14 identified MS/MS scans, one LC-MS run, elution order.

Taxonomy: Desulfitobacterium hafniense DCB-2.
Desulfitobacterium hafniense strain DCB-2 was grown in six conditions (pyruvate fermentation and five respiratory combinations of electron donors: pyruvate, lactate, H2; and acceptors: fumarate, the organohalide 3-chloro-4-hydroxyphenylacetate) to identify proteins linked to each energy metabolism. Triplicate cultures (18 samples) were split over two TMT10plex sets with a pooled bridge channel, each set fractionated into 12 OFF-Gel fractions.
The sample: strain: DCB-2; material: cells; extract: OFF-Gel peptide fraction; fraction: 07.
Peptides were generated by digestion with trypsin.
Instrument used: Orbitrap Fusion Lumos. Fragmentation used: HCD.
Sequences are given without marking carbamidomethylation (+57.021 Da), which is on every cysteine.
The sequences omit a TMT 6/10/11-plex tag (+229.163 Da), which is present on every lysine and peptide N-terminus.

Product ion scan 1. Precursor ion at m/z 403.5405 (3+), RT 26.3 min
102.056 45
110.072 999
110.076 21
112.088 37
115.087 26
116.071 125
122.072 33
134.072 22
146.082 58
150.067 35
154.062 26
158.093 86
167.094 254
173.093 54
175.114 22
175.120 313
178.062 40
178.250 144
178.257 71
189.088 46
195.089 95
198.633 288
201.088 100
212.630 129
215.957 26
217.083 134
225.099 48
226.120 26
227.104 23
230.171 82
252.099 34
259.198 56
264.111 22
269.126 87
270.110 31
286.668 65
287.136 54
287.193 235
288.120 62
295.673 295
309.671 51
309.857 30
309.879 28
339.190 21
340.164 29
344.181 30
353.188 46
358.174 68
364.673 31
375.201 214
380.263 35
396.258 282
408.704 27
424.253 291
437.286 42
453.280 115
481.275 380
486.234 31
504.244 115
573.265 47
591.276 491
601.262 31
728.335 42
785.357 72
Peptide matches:
#1 GHGHSEAER, probability 0.99
Error: +8.2 ppm
Fragment ions:
175.120 → y1
375.201 → y3
504.244 → y4
591.276 → y5
728.335 → y6
364.673 → y6++
785.357 → y7
287.193 → b1
424.253 → b2
212.630 → b2++
481.275 → b3
309.671 → b4++
353.188 → b5++
158.093 → y1-NH3
287.136 → y2-NH3
358.174 → y3-NH3
486.234 → y4-H2O
573.265 → y5-H2O
344.181 → b5-H2O++
408.704 → b6-H2O++
259.198 → a1
396.258 → a2
453.280 → a3
167.094 → internal-HG-CO
173.093 → internal-EA-CO
189.088 → internal-SE-CO
195.089 → internal-HG
201.088 → internal-EA
217.083 → internal-SE
225.099 → internal-HS
270.110 → internal-SEA-H2O
288.120 → internal-SEA
102.056 → immonium E
110.072 → immonium H
112.088 → immonium R-NH3
230.171 → tag ion

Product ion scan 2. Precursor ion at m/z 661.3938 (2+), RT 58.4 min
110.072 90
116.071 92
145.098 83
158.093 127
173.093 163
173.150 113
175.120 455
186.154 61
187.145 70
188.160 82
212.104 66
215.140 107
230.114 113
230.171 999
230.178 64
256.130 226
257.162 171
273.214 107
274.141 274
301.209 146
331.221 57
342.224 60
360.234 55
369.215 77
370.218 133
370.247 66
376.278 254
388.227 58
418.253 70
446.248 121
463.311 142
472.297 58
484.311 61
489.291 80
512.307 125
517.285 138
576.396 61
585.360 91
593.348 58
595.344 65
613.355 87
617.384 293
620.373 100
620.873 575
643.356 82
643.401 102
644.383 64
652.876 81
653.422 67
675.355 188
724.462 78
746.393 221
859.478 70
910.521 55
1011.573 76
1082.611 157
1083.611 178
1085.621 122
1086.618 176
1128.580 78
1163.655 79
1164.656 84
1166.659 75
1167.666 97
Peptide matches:
#1 SETQAISK, probability 0.90
Error: +5.7 ppm
Fragment ions:
376.278 → y1
463.311 → y2
576.396 → y3
446.248 → b2
675.355 → b4
746.393 → b5
859.478 → b6
418.253 → a2
652.876 → parent-NH3++
230.171 → tag ion

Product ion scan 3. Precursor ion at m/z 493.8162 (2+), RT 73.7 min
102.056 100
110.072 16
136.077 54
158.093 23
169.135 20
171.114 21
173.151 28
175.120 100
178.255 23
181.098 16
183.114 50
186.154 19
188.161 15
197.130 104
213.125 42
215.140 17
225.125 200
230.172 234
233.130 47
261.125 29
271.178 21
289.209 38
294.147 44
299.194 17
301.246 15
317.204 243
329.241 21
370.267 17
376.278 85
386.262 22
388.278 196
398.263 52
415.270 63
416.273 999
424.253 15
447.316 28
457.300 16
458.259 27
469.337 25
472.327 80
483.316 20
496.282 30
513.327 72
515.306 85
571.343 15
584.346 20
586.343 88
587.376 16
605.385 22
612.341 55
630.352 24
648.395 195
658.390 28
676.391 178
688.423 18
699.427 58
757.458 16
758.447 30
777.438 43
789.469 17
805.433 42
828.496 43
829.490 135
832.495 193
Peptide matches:
#1 VADAIIR, probability 0.90
Error: +5.6 ppm
Fragment ions:
175.120 → y1
472.327 → y4
658.390 → y6
329.241 → b1
515.306 → b3
586.343 → b4
699.427 → b5
158.093 → y1-NH3
271.178 → y2-NH3
301.246 → a1
230.172 → tag ion

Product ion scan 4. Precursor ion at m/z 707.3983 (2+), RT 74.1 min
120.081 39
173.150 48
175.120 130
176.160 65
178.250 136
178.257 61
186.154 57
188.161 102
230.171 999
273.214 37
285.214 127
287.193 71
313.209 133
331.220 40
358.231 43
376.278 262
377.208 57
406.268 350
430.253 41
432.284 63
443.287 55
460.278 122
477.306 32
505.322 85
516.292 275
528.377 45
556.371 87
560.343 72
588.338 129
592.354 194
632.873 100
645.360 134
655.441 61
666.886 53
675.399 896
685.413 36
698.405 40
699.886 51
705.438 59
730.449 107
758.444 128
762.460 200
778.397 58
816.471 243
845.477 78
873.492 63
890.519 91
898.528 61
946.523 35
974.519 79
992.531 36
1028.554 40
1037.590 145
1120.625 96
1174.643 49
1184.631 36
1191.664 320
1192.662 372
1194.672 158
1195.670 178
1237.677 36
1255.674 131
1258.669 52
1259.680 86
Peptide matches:
#1 M(+15.99)FQGLSEK, probability 0.90
Error: +5.7 ppm
Fragment ions:
376.278 → y1
505.322 → y2
592.354 → y3
705.438 → y4
762.460 → y5
890.519 → y6
1037.590 → y7
377.208 → b1
873.492 → y6-NH3
460.278 → b2-CH4SO
588.338 → b3-CH4SO
645.360 → b4-CH4SO
758.444 → b5-CH4SO
845.477 → b6-CH4SO
974.519 → b7-CH4SO
675.399 → parent-CH4SO++
120.081 → immonium F
230.171 → tag ion

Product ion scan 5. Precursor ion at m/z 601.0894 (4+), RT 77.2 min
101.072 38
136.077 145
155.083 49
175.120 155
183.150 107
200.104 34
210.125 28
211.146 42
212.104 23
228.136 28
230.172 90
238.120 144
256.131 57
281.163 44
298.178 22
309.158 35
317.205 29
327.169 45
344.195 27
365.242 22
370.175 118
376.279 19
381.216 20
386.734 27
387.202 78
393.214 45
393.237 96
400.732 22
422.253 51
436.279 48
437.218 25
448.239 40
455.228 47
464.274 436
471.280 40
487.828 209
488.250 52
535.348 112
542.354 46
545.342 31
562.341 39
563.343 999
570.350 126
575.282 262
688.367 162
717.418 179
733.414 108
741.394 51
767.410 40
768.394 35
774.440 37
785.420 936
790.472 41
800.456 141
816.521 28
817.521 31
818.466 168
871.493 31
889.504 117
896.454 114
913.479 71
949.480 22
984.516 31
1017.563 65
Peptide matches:
#1 SPGVYYSESIDPSGKK, probability 0.90
Error: +5.8 ppm
Fragment ions:
376.279 → y1
487.828 → y5++
545.342 → y6++
317.205 → b1
471.280 → b3
570.350 → b4
733.414 → b5
542.354 → a4
136.077 → immonium Y
230.172 → tag ion

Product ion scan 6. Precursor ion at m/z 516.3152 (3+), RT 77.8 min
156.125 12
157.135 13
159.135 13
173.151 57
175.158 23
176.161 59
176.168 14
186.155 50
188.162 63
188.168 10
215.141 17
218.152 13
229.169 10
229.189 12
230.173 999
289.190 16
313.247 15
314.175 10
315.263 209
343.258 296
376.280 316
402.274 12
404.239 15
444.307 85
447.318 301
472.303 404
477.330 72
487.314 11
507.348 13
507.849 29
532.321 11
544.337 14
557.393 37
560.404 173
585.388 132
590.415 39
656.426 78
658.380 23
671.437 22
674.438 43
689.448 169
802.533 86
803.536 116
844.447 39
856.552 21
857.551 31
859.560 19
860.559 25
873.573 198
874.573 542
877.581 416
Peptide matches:
#1 ISGGNEGIITK, probability 0.99
Error: +6.8 ppm
Fragment ions:
376.280 → y1
477.330 → y2
590.415 → y3
343.258 → b1
487.314 → b3
544.337 → b4
658.380 → b5
844.447 → b7
315.263 → a1
230.173 → tag ion

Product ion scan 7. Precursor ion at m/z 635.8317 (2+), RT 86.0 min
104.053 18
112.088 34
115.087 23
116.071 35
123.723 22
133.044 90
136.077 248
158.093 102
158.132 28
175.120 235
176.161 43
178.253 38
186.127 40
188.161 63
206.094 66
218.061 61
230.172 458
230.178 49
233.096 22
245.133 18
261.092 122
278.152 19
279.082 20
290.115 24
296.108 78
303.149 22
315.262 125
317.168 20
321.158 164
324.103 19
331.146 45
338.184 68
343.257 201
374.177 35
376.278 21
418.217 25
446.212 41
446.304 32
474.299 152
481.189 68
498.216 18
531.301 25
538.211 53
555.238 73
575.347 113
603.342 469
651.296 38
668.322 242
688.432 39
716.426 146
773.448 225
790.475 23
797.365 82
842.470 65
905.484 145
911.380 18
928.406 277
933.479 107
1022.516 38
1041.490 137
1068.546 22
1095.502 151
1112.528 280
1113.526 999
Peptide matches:
#1 LMEIGCYR, probability 0.99
Error: +6.0 ppm
Fragment ions:
175.120 → y1
338.184 → y2
498.216 → y3
555.238 → y4
668.322 → y5
797.365 → y6
928.406 → y7
343.257 → b1
474.299 → b2
603.342 → b3
716.426 → b4
773.448 → b5
933.479 → b6
158.093 → y1-NH3
321.158 → y2-NH3
481.189 → y3-NH3
538.211 → y4-NH3
651.296 → y5-NH3
911.380 → y7-NH3
315.262 → a1
446.304 → a2
575.347 → a3
688.432 → a4
905.484 → a6
218.061 → internal-GC
233.096 → internal-ME-CO
261.092 → internal-ME
296.108 → internal-CY-CO
324.103 → internal-CY
331.146 → internal-IGC
374.177 → internal-MEI
104.053 → immonium M
112.088 → immonium R-NH3
133.044 → immonium C(cam)
136.077 → immonium Y
230.172 → tag ion

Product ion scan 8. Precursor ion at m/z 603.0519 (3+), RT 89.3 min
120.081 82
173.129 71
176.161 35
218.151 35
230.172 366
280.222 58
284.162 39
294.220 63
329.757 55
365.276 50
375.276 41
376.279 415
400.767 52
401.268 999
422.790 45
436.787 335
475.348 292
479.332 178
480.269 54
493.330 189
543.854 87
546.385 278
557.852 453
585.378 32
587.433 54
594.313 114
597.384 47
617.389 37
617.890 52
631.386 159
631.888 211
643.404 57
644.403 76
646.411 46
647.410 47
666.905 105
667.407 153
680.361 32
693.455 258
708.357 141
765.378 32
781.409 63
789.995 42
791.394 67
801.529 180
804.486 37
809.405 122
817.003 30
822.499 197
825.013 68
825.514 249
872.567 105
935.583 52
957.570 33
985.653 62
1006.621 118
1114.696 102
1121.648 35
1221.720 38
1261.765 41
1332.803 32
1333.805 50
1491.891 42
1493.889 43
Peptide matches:
#1 KVDAIEFAVK, probability 0.99
Error: +6.4 ppm
Fragment ions:
376.279 → y1
475.348 → y2
546.385 → y3
693.455 → y4
822.499 → y5
935.583 → y6
1006.621 → y7
1121.648 → y8
587.433 → b1
294.220 → b1++
801.529 → b3
401.268 → b3++
872.567 → b4
436.787 → b4++
985.653 → b5
493.330 → b5++
1114.696 → b6
557.852 → b6++
1261.765 → b7
631.386 → b7++
1332.803 → b8
666.905 → b8++
804.486 → y5-H2O
120.081 → immonium F
230.172 → tag ion
631.888 → b7++ 13C
667.407 → b8++ 13C
1333.805 → b8 13C

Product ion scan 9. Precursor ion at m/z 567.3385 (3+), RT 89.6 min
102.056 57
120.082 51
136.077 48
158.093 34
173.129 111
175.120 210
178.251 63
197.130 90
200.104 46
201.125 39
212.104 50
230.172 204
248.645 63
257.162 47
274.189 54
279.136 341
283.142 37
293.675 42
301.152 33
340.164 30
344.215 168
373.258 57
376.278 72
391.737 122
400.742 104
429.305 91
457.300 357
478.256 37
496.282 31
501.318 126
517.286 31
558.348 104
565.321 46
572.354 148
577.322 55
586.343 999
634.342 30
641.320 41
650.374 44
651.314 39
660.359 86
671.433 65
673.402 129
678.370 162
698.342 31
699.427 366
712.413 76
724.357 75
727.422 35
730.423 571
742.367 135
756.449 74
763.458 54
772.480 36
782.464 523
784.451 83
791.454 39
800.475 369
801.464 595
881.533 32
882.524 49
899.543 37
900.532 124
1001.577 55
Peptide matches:
#1 NIEITVAGTAQVVR, probability 0.99
Error: +6.2 ppm
Fragment ions:
175.120 → y1
274.189 → y2
373.258 → y3
501.318 → y4
572.354 → y5
673.402 → y6
730.423 → y7
801.464 → y8
900.532 → y9
1001.577 → y10
344.215 → b1
457.300 → b2
586.343 → b3
699.427 → b4
800.475 → b5
899.543 → b6
158.093 → y1-NH3
257.162 → y2-NH3
712.413 → y7-H2O
782.464 → b5-H2O
881.533 → b6-H2O
882.524 → b6-NH3
429.305 → a2
558.348 → a3
671.433 → a4
772.480 → a5
173.129 → internal-TV-CO
200.104 → internal-AQ
201.125 → internal-TV
283.142 → internal-TAQ-H2O
301.152 → internal-TAQ
102.056 → immonium E
230.172 → tag ion

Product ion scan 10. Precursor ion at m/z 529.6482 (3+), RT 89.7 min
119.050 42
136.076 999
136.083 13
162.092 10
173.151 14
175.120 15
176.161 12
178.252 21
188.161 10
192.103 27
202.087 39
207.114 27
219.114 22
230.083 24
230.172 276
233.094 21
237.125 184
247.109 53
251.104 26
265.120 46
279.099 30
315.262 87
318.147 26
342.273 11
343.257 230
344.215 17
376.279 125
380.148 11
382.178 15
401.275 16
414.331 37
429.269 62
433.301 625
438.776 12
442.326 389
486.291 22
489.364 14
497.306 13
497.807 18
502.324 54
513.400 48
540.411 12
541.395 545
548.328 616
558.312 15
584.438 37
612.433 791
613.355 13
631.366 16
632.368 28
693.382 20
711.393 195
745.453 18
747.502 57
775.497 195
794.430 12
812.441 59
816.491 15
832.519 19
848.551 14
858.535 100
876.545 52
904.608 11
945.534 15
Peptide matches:
#1 IVVAYTYDGK, probability 0.99
Error: +6.7 ppm
Fragment ions:
376.279 → y1
433.301 → y2
548.328 → y3
711.393 → y4
812.441 → y5
343.257 → b1
442.326 → b2
541.395 → b3
612.433 → b4
775.497 → b5
876.545 → b6
693.382 → y4-H2O
794.430 → y5-H2O
858.535 → b6-H2O
315.262 → a1
414.331 → a2
513.400 → a3
584.438 → a4
747.502 → a5
848.551 → a6
237.125 → internal-YT-CO
247.109 → internal-YT-H2O
251.104 → internal-YD-CO
265.120 → internal-YT
279.099 → internal-YD
380.148 → internal-TYD
136.076 → immonium Y
230.172 → tag ion

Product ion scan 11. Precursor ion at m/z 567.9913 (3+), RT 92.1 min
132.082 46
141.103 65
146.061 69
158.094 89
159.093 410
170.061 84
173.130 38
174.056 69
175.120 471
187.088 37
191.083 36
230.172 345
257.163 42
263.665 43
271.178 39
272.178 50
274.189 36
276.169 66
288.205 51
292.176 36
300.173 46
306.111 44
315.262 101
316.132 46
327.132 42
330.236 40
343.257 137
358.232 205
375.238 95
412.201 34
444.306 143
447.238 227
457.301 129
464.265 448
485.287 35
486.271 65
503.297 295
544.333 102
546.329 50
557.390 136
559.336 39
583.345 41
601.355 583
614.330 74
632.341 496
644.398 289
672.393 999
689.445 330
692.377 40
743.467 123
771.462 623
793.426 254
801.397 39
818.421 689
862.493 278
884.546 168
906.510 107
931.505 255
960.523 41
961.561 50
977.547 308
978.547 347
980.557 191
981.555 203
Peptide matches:
#1 QVSGAVLWEQSIR, probability 0.99
Error: +6.3 ppm
Fragment ions:
175.120 → y1
288.205 → y2
375.238 → y3
503.297 → y4
632.341 → y5
818.421 → y6
931.505 → y7
358.232 → b1
457.301 → b2
544.333 → b3
601.355 → b4
672.393 → b5
771.462 → b6
884.546 → b7
158.094 → y1-NH3
271.178 → y2-NH3
485.287 → y4-H2O
486.271 → y4-NH3
614.330 → y5-H2O
801.397 → y6-NH3
583.345 → b4-H2O
330.236 → a1
644.398 → a5
743.467 → a6
272.178 → internal-LW-CO
300.173 → internal-LW
316.132 → internal-WE
159.093 → immonium W
230.172 → tag ion

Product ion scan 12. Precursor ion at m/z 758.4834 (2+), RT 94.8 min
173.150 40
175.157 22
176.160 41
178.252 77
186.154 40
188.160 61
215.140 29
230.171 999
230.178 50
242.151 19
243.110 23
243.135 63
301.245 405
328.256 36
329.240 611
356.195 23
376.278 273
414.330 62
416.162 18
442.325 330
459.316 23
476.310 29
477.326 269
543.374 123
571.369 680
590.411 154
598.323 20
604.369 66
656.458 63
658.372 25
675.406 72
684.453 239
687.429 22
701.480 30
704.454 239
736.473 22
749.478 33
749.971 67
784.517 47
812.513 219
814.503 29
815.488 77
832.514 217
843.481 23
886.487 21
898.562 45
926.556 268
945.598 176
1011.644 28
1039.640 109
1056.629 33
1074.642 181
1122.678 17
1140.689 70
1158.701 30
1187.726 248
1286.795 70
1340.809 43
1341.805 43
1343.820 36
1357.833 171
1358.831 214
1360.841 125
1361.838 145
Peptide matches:
#1 VIEIQNLTK, probability 0.99
Error: +5.6 ppm
Fragment ions:
376.278 → y1
477.326 → y2
590.411 → y3
704.454 → y4
832.514 → y5
945.598 → y6
1074.642 → y7
1187.726 → y8
329.240 → b1
442.325 → b2
571.369 → b3
684.453 → b4
812.513 → b5
926.556 → b6
1039.640 → b7
1140.689 → b8
459.316 → y2-H2O
687.429 → y4-NH3
814.503 → y5-H2O
815.488 → y5-NH3
1056.629 → y7-H2O
1122.678 → b8-H2O
301.245 → a1
414.330 → a2
543.374 → a3
656.458 → a4
784.517 → a5
898.562 → a6
1011.644 → a7
749.478 → parent-H2O++
749.971 → parent-NH3++
215.140 → internal-LT
242.151 → internal-IQ
243.110 → internal-QN
243.135 → internal-IE
356.195 → internal-IQN
230.171 → tag ion

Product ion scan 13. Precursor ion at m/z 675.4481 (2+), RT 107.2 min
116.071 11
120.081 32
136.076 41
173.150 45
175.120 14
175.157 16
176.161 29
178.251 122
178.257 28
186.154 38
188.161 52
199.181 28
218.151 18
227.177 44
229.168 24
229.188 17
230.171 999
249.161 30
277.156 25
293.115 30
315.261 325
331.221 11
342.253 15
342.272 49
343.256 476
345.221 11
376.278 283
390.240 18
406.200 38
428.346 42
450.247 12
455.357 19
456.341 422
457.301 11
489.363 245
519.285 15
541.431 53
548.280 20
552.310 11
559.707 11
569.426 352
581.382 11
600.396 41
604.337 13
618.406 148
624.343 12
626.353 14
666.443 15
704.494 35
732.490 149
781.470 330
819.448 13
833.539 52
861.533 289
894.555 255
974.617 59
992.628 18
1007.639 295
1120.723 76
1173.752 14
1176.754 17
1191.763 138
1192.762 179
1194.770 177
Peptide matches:
#1 ILLYEIK, probability 0.99
Error: +6.0 ppm
Fragment ions:
376.278 → y1
489.363 → y2
618.406 → y3
781.470 → y4
894.555 → y5
1007.639 → y6
343.256 → b1
456.341 → b2
569.426 → b3
732.490 → b4
861.533 → b5
974.617 → b6
600.396 → y3-H2O
315.261 → a1
428.346 → a2
541.431 → a3
704.494 → a4
833.539 → a5
666.443 → parent-H2O++
199.181 → internal-LL-CO
227.177 → internal-LL
249.161 → internal-LY-CO
277.156 → internal-LY
293.115 → internal-YE
390.240 → internal-LLY
406.200 → internal-LYE
519.285 → internal-LLYE
136.076 → immonium Y
230.171 → tag ion

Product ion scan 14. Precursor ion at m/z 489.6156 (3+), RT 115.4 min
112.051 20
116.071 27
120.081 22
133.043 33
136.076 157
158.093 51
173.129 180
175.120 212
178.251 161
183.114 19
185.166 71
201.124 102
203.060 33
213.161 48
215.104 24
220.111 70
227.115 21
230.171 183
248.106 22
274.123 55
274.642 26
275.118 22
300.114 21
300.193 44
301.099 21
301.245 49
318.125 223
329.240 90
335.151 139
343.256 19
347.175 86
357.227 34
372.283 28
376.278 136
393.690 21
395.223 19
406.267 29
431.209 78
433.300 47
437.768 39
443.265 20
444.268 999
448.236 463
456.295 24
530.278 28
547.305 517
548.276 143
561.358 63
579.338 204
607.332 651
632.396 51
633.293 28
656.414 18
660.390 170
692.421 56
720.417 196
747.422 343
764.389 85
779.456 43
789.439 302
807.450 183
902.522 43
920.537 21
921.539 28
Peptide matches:
#1 VDYLSLVLCR, probability 0.99
Error: +5.7 ppm
Fragment ions:
175.120 → y1
335.151 → y2
448.236 → y3
547.305 → y4
660.390 → y5
747.422 → y6
329.240 → b1
444.268 → b2
607.332 → b3
720.417 → b4
807.450 → b5
920.537 → b6
158.093 → y1-NH3
318.125 → y2-NH3
431.209 → y3-NH3
530.278 → y4-NH3
789.439 → b5-H2O
902.522 → b6-H2O
301.245 → a1
579.338 → a3
692.421 → a4
779.456 → a5
173.129 → internal-LS-CO
183.114 → internal-LS-H2O
185.166 → internal-LV-CO
201.124 → internal-LS
213.161 → internal-LV
274.123 → internal-LC
300.193 → internal-SLV
133.043 → immonium C(cam)
136.076 → immonium Y
230.171 → tag ion